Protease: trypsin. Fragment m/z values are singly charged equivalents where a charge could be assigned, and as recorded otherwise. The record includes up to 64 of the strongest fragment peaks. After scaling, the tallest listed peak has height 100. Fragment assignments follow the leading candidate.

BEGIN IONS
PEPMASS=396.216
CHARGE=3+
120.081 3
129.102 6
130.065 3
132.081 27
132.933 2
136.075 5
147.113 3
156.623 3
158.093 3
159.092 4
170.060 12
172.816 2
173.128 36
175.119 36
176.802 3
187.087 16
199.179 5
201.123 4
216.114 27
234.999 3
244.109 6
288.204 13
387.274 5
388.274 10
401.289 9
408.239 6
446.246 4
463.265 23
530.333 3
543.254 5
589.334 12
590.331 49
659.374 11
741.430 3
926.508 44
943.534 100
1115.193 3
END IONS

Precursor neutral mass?
M = (m/z − 1.00728) × 3 = 1185.626 Da.

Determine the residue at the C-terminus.
R, that is, arginine.

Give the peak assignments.
943.534 y7
926.508 y7-NH3
175.119 y1
216.114 a2
463.265 y7-H2O++
288.204 y2
659.374 y5
401.289 y3
408.239 y6++
244.109 b2
543.254 int QREE
159.092 immonium W
530.333 y4
158.093 y1-NH3

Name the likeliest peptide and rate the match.
GWQREEILR
How sure: 0.99

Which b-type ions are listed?
b2.

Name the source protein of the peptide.
Methyl-CpG-binding domain protein 3 isoform X1 (LOC113503588, A0A7E5WKY0, Trichoplusia ni), residues 21 to 29.

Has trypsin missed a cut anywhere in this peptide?
1, on the C-terminal side of R4.